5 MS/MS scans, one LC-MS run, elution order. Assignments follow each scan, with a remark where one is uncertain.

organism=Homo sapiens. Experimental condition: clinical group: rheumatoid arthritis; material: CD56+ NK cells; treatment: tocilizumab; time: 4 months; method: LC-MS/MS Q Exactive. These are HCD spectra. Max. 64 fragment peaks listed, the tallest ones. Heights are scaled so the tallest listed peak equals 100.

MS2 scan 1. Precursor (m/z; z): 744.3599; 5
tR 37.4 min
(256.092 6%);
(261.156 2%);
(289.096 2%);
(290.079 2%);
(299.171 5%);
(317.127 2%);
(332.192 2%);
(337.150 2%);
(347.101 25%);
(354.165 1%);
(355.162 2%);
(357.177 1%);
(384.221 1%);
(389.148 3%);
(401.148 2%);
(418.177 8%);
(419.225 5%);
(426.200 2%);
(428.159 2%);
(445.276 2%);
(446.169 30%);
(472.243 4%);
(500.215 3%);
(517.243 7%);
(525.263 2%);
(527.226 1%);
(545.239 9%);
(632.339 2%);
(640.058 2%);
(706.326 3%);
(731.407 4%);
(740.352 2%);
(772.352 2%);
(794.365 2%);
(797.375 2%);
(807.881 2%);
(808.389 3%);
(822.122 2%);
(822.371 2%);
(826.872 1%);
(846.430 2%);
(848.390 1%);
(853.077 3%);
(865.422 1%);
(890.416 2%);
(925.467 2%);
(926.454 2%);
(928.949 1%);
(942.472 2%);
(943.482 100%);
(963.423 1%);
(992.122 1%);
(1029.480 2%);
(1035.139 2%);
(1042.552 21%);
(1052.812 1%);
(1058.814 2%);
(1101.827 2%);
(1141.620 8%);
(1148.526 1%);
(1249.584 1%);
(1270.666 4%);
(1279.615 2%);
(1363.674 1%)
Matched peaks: internal-C[Carbamidomethyl]E at 290.079, y3 at 332.192, internal-GC[Carbamidomethyl]E at 347.101, internal-EAPG at 355.162, internal-C[Carbamidomethyl]EV at 389.148, y4 at 419.225, internal-PDVN at 426.200, internal-GC[Carbamidomethyl]EV at 446.169, y9++ at 472.243, internal-PDVNV at 525.263, y6 at 632.339, y7 at 731.407, y8 at 846.430, y9-H2O at 925.467, y9-NH3 at 926.454, y9 at 943.482, y10 at 1042.552, y11 at 1141.620, y12 at 1270.666
Possible identities:
- [Acetyl]-YYKSQDEAPGDPIQQLNLKGC[Carbamidomethyl]EVVPDVNVSGQK (high)
Formula: C161H253N43O56S
From protein: Fermitin family homolog 3 (FERMT3, Q86UX7)
Organism: Homo sapiens

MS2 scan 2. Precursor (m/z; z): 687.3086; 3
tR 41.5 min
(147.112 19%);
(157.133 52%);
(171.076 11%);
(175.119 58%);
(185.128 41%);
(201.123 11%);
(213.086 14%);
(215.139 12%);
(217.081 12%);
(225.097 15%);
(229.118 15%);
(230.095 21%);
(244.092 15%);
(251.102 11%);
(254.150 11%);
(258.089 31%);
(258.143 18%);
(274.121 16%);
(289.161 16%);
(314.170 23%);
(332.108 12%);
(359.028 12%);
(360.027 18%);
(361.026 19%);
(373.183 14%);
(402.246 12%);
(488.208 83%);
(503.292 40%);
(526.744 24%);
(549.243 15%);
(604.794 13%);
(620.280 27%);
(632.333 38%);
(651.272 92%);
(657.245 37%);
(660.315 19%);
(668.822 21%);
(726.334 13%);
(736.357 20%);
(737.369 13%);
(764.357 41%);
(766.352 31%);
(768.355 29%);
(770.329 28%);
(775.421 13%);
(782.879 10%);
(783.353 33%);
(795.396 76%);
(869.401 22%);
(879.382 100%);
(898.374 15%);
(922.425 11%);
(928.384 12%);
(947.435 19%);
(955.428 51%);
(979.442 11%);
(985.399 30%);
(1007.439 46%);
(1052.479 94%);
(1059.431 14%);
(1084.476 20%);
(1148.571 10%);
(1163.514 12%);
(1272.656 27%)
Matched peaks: y1 at 175.119, internal-LD-CO at 201.123, internal-TI at 215.139, internal-TD at 217.081, internal-LD at 229.118, internal-PC[Carbamidomethyl]-CO at 230.095, internal-DQ at 244.092, internal-PC[Carbamidomethyl] at 258.089, y2 at 289.161, internal-TDD at 332.108, b3 at 373.183, y3 at 402.246, b4 at 488.208, y4 at 503.292, y8++ at 526.744, y5 at 632.333, b5 at 651.272, a6 at 736.357, b6 at 764.357, y6 at 795.396, b7 at 879.382, y7 at 955.428, a8 at 979.442, b8 at 1007.439, y8 at 1052.479, y9-NH3 at 1163.514
Possible identities:
- RTDDYLDQPC[Carbamidomethyl]YETINR as its M+1 isotope (high)
Formula: C86H131N25O32S
From protein: Rab GDP dissociation inhibitor beta (GDI2, P50395)
Organism: Homo sapiens

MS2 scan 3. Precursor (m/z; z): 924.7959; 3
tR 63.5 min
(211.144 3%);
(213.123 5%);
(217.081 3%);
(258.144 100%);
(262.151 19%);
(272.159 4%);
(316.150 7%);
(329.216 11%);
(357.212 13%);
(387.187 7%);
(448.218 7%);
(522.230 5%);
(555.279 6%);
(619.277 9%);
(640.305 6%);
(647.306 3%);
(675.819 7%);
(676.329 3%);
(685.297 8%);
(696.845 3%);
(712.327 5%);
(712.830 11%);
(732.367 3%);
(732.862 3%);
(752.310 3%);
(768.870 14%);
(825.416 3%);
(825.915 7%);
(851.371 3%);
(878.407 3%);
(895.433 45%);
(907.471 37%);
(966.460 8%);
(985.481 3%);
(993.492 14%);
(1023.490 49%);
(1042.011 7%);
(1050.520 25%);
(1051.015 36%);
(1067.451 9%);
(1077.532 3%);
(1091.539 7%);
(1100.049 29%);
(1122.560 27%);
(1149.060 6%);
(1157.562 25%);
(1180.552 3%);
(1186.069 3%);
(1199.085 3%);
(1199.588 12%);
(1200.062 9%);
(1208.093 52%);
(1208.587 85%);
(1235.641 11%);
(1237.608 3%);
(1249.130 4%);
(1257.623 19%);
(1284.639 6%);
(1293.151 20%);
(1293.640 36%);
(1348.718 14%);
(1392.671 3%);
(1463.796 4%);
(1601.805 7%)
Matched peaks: internal-PL at 211.144, internal-TD at 217.081, b3 at 258.144, y2 at 262.151, internal-AVT at 272.159, internal-VTD at 316.150, a4 at 329.216, b4 at 357.212, internal-AVTD at 387.187, y7++ at 448.218, y4 at 522.230, b6-H2O at 555.279, y5 at 685.297, b14++ at 712.327, b14++ 13C at 712.830, b15++ at 768.870, b16++ at 825.416, b16++ 13C at 825.915, y7-NH3 at 878.407, y7 at 895.433, y16++ at 907.471, y8 at 966.460, y18++ at 993.492, y9 at 1023.490, y19-NH3++ at 1042.011, y19++ at 1050.520, y19++ 13C at 1051.015, y20-NH3++ at 1091.539, y20++ at 1100.049, y10 at 1122.560, y21-NH3++ at 1149.060, y21++ at 1157.562, y22-H2O++ at 1199.085, y22-NH3++ at 1199.588, y22++ at 1208.093, y22++ 13C at 1208.587, y11 at 1235.641, y23++ at 1257.623, y24-NH3++ at 1284.639, y24++ at 1293.151, y12 at 1348.718
Possible identities:
- SVAVTDVNGDGRHDLLVGAPLYMESR as its M+1 isotope (high)
Formula: C118H191N35O40S
From protein: Integrin alpha-IIb (ITGA2B, P08514)
Organism: Homo sapiens

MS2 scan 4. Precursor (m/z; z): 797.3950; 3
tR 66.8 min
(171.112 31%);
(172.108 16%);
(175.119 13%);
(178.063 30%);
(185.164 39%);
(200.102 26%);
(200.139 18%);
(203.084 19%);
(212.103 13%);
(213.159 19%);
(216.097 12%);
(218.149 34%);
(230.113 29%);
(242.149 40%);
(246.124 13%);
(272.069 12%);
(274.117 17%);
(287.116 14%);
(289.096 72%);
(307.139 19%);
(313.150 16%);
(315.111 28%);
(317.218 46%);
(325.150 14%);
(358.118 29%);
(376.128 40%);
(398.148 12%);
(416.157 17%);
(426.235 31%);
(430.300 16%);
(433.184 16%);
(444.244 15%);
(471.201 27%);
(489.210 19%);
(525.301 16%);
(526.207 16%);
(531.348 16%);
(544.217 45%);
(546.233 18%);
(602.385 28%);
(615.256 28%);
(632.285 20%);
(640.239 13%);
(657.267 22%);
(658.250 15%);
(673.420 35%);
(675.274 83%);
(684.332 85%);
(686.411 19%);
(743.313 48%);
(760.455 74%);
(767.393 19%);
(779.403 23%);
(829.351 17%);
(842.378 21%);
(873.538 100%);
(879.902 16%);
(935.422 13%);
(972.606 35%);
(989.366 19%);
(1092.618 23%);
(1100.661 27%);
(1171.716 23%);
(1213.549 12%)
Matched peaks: internal-LG at 171.112, internal-QA-CO at 172.108, internal-VL-CO at 185.164, internal-QA at 200.102, y2-H2O at 200.139, internal-TQ-H2O at 212.103, internal-VL at 213.159, internal-QS at 216.097, y2 at 218.149, internal-TQ at 230.113, b2-NH3 at 272.069, b2 at 289.096, internal-PGC[Carbamidomethyl] at 315.111, y3 at 317.218, b3-H2O at 358.118, b3 at 376.128, internal-PGC[Carbamidomethyl]T at 416.157, y4 at 430.300, b4-H2O at 471.201, b4 at 489.210, y5 at 531.348, internal-PGC[Carbamidomethyl]TQ at 544.217, b5 at 546.233, y6 at 602.385, internal-PGC[Carbamidomethyl]TQA at 615.256, b6-H2O at 657.267, b6-NH3 at 658.250, y7 at 673.420, b6 at 675.274, y8 at 760.455, b8 at 829.351, y9 at 873.538, y10 at 972.606, y11 at 1100.661
Possible identities:
- C[Carbamidomethyl]QSLGEPGC[Carbamidomethyl]TQAQVLSAATIVAK as its M+1 isotope (low)
- C[Carbamidomethyl]QSLGEPGC[Carbamidomethyl]TQ[Deamidated]AQVLSAATIVAK (low)
From protein: Talin-1 (TLN1, Q9Y490)
Organism: Homo sapiens

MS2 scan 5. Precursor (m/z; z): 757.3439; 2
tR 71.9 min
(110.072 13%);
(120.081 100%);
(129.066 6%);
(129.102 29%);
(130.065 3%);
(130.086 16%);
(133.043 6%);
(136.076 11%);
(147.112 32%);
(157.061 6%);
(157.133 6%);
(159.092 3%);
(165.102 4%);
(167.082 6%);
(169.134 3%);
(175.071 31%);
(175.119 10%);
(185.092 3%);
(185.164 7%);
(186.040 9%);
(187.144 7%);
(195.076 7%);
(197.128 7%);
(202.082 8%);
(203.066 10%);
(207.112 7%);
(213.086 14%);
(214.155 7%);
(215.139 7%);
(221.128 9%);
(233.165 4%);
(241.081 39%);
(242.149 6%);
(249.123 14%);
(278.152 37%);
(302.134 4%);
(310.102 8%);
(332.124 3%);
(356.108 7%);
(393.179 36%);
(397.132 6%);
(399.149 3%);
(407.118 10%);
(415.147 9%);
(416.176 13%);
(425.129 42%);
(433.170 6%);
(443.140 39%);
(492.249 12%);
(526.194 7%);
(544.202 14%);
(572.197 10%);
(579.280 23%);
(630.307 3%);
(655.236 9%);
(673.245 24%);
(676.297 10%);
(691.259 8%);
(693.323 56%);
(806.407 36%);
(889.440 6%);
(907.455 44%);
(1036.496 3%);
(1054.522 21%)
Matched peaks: imm F at 120.081, y1-H2O at 129.102, y1-NH3 at 130.086, y1 at 147.112, internal-N[Deamidated]S-CO at 175.071, internal-TI-CO at 187.144, internal-TI-H2O at 197.128, internal-NS at 202.082, internal-N[Deamidated]S at 203.066, internal-TI at 215.139, internal-FT-CO at 221.128, b2-NH3 at 241.081, internal-FT at 249.123, y2 at 278.152, internal-SVD at 302.134, b3-NH3 at 356.108, y3 at 393.179, internal-NSVD at 416.176, b4-NH3 at 443.140, y4 at 492.249, y5 at 579.280, y6-NH3 at 676.297, b6-NH3 at 691.259, y6 at 693.323, y7 at 806.407, y8-H2O at 889.440, y8 at 907.455, y9 at 1054.522
Possible identities:
- QEN[Deamidated]SFTINSVDMK (high)
- Q[Deamidated]ENSFTINSVDMK (very low)
Formula: C63H100N16O25S
From protein: Platelet endothelial cell adhesion molecule (PECAM1, P16284)
Organism: Homo sapiens